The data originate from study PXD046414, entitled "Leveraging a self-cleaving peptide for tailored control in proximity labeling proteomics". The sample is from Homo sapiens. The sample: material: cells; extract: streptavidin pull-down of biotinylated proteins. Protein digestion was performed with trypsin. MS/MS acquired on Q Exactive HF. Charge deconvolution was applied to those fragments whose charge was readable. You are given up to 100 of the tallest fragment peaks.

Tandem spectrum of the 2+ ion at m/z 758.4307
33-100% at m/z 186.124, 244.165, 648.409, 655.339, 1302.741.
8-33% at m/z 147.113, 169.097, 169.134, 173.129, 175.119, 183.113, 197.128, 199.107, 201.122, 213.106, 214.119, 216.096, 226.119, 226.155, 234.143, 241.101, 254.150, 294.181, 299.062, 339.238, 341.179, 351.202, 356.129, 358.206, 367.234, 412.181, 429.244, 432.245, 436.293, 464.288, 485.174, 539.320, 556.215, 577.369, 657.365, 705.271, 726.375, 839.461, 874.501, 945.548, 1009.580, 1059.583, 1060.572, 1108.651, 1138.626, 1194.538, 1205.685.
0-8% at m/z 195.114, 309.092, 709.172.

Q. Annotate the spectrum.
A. y1 (147.11), y2 (244.17), y3 (358.21), y4 (429.24), y6 (655.34), y7 (726.38), y8 (839.46), y12 (1205.69), y13 (1302.74), b2 (214.12), y2-H2O (226.16), y3-NH3 (341.18), a2 (186.12), internal-AP (169.10), internal-VP-CO (169.13), internal-PP (195.11), internal-VP (197.13), internal-PVG (254.15), internal-VPP (294.18), internal-PPVG (351.20), internal-PVGI (367.23), internal-PEAN (412.18), internal-PPVGI (464.29), internal-PPVGIL (577.37)

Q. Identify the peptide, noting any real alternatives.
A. NVPPVGILAPEANPK (0.99)